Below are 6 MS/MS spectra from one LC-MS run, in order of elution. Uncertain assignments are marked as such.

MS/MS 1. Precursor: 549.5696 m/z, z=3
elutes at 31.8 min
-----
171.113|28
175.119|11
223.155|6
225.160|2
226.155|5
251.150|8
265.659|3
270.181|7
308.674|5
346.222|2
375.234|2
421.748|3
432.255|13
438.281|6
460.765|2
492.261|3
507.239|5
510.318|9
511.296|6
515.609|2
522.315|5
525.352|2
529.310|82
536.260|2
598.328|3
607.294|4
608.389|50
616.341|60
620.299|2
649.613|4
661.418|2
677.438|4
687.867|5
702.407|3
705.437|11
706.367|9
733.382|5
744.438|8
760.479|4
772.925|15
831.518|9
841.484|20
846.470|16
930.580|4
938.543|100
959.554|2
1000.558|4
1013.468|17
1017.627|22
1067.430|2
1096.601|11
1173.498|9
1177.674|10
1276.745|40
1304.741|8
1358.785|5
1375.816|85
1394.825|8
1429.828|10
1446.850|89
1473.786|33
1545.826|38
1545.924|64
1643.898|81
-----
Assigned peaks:
m/z 1013.468: y8+
m/z 1173.498: y9+
m/z 507.239: y8++
Sequences that fit:
* AC[Carbamidomethyl]ELC[Carbamidomethyl]PEEC[Carbamidomethyl]HLTK | very weak, 30%
* something unlisted | moderate, 70%
Observed mass: 1645.687 Da

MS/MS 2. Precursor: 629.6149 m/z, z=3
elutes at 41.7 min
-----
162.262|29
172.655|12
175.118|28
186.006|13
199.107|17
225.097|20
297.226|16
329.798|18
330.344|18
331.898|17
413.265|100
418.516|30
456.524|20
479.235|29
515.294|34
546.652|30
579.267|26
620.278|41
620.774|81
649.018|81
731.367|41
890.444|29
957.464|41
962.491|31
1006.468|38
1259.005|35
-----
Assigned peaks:
m/z 731.367: y7+
m/z 957.464: y9+
m/z 515.294: y5+
m/z 479.235: y9++
m/z 175.118: y1+
Sequences that fit:
* RQESFTT[Phospho]PESEGPVSR | weak, 40%
* RQES[Phospho]FTTPESEGPVSR | very weak, 30%
* RQESFT[Phospho]TPESEGPVSR | very weak, 15%
The doubt is over which residue is modified.
Observed mass: 1885.823 Da

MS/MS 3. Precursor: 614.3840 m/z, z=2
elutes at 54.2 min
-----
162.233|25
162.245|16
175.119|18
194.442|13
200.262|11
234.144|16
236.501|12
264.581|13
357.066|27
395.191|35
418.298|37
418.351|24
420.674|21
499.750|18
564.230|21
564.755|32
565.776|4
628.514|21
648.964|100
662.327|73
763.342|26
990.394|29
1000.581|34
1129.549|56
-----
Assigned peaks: -
Sequences that fit: none found
Observed mass: 1226.753 Da

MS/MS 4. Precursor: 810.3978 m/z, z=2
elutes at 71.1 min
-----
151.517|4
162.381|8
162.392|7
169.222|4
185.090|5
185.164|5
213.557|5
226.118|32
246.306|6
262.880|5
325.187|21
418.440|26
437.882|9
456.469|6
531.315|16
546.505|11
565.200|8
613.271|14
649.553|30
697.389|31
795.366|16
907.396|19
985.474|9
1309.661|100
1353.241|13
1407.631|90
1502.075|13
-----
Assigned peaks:
m/z 1309.661: y12-H3PO4+
m/z 1407.631: y12+
m/z 226.118: PQ internal
m/z 697.389: y7-H3PO4+
m/z 325.187: VPQ internal
m/z 795.366: y7+
m/z 531.315: y5+
m/z 985.474: y9-H3PO4+
m/z 185.164: a2+
Sequences that fit:
* LVPQVC[Carbamidomethyl]QPS[Phospho]PSLSK | strong, 85%
* something unlisted | very weak, 15%
Precursor mass error: +1.3 ppm | Observed mass: 1618.781 Da

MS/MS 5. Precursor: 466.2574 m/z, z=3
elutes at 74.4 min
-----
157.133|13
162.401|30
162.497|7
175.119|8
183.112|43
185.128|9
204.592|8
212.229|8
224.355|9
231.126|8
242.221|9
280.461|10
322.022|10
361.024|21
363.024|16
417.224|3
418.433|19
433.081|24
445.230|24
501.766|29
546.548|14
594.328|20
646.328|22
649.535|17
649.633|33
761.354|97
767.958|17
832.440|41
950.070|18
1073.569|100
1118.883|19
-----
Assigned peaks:
m/z 1073.569: y9+
m/z 761.354: y6+
m/z 183.112: a2+
m/z 501.766: y8++
m/z 445.230: y7++
m/z 646.328: y5+
m/z 157.133: LA-CO internal
m/z 185.128: LA internal
Sequences that fit:
* [Gln->pyro-Glu]-QVLALKDFNTHK | strong, 90%
Precursor mass error: -0.5 ppm | Observed mass: 1395.750 Da

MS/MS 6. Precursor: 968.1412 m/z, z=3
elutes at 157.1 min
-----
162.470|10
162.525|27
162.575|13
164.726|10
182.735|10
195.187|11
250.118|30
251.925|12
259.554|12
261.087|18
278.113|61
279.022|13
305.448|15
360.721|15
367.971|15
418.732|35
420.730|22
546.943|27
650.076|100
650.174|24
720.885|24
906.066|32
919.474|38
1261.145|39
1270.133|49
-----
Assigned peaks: -
Sequences that fit: unidentified
Observed mass: 2901.402 Da

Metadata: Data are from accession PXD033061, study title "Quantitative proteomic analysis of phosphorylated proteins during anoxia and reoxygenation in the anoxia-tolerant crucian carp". organism=Carassius carassius. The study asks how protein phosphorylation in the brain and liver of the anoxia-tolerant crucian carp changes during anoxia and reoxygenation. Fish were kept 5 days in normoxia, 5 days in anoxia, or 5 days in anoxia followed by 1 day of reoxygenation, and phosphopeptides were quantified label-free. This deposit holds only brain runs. Conditions of this sample: material: brain; extract: phosphopeptides (TiO2 enrichment). The proteins were cleaved with trypsin. Mass spectrometer used: Q Exactive.